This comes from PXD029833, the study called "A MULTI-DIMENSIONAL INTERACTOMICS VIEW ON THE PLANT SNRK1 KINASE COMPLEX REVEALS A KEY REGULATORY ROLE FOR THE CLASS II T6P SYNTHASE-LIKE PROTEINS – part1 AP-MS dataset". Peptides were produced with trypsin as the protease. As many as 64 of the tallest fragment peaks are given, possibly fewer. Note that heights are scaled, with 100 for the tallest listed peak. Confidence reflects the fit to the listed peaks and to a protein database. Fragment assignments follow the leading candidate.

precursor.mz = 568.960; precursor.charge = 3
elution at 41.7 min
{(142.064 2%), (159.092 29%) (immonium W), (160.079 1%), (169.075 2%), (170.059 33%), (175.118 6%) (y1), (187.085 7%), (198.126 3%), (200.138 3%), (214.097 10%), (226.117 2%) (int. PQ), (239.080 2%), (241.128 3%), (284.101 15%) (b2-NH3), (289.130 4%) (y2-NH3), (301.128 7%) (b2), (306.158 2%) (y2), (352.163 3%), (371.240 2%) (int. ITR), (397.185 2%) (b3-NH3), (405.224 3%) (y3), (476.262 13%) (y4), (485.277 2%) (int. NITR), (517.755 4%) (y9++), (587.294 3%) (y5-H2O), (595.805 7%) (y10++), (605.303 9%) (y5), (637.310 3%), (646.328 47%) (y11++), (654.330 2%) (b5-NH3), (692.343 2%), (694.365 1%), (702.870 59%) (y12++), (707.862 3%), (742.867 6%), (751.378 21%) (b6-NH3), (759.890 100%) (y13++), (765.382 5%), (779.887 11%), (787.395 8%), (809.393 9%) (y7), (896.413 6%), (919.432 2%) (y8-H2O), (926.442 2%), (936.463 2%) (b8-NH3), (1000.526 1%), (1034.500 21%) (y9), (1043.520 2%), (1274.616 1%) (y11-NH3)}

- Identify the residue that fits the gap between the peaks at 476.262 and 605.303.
  The match is glutamate (E): gap 129.041, residue mass 129.043.

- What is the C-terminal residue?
  Arginine, i.e. R.

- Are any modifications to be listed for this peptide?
  The answer is no.

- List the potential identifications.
  WNITRPQGFEAVMR, 99%

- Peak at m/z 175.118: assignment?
  The identity of the m/z 175.118 peak is y1: the last residue (R), charge 1+.

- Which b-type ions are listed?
  b2.

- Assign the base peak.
  Ion: y13++. m/z: 759.890. Corresponds to the last 13 residues (NITRPQGFEAVMR), charge 2+.

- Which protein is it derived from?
  Protein transport protein SEC24 B (SEC24B, Q9M291), residues 743 to 756; number of other genes with the same peptide: 9.